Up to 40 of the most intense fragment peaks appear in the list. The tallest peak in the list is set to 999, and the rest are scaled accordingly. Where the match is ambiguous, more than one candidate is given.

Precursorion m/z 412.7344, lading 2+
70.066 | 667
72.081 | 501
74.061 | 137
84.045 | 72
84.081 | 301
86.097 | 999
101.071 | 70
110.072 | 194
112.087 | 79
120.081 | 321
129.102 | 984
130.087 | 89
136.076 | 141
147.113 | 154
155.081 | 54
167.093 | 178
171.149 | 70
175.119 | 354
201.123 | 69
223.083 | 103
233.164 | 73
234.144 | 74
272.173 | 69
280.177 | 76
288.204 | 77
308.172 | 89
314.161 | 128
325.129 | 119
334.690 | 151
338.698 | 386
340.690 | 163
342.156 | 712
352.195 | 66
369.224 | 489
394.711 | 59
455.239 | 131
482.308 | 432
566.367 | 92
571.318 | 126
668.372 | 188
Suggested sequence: unassigned
Observed mass: 823.454 Da

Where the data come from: For digestion, trypsin was used. Spectra from Q Exactive, fragmentation method HCD.